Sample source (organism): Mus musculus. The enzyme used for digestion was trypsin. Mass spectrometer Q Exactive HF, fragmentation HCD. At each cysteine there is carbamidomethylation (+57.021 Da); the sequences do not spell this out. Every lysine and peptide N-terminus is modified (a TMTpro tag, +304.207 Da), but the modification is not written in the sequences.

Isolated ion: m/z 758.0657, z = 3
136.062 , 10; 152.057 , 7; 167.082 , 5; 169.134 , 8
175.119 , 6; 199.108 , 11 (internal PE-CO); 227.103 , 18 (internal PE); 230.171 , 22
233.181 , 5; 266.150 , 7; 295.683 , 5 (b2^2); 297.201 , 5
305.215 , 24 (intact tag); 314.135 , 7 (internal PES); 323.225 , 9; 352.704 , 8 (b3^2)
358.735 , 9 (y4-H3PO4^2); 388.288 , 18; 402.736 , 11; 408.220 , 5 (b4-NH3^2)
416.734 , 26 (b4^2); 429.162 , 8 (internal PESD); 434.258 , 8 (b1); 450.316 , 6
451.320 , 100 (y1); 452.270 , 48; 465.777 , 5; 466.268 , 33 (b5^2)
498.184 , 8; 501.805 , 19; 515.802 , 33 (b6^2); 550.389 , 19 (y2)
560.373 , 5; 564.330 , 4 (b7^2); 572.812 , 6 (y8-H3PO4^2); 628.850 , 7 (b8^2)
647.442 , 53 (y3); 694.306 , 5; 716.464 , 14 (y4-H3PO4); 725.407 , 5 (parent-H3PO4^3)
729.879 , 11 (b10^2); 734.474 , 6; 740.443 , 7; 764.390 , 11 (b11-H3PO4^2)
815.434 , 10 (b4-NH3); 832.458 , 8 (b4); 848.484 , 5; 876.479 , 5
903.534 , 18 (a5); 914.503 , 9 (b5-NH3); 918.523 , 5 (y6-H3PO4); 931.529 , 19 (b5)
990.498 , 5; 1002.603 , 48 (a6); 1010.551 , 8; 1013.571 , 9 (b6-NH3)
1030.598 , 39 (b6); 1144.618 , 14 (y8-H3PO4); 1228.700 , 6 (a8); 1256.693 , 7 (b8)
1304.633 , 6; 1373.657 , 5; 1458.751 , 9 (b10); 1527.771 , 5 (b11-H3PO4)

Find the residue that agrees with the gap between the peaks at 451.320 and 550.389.
Spacing 99.069 -> valine (V), residue mass 99.068.

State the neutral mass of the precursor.
That works out to 2271.175 Da: (m/z − 1.00728) × 3.

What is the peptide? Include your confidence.
ERNQVVPESDS(ph)PVK
Probability correct: 0.98

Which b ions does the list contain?
b1, b2, b3, b4, b5, b6, b7, b8 and b10.

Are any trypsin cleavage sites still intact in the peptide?
Yes, 1; the enzyme did not cut after R2.

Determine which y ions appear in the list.
y1, y2 and y3.